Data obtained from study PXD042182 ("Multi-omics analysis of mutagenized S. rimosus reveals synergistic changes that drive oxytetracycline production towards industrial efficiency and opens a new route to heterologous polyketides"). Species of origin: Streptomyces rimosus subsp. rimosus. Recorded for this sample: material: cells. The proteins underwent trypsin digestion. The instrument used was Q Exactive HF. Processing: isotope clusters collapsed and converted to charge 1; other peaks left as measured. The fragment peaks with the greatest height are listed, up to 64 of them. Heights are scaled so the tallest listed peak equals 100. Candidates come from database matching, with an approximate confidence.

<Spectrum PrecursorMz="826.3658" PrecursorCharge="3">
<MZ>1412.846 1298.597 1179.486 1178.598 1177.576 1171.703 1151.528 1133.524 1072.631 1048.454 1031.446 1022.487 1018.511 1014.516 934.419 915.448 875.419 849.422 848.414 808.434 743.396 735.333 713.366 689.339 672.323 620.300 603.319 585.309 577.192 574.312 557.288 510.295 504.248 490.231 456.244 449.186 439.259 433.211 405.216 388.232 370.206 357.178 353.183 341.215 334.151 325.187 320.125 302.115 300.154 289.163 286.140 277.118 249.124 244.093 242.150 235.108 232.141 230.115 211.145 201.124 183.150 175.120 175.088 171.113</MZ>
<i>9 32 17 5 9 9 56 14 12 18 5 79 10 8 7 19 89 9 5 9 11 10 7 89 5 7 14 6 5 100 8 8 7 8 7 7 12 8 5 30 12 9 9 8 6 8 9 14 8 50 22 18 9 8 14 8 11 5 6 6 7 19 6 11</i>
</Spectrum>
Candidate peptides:
#1 VADFGIDTDNMFEFWDWVGGR (confident, 99%)
Modifications: none
Calculated monoisotopic mass: 2476.0794 Da
Precursor mass error: -1.5 ppm
Explained intensity: 69%
Bond coverage: 17 of 20
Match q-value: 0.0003
Species: Streptomyces rimosus
Assignments: y1 at 175.120, y2 at 232.141, y3 at 289.163, y4 at 388.232, y5 at 574.312, y6 at 689.339, y7 at 875.419, y8 at 1022.487, y9 at 1151.528, y10 at 1298.597, b2 at 171.113, b3 at 286.140, b4 at 433.211, b5 at 490.231, b6 at 603.319, b9 at 934.419, b10 at 1048.454, y5-NH3 at 557.288, y9-H2O at 1133.524, b6-H2O at 585.309, a4 at 405.216, internal FE-CO at 249.124, internal FE at 277.118, internal WD at 302.115, internal DFG at 320.125, internal FWD at 449.186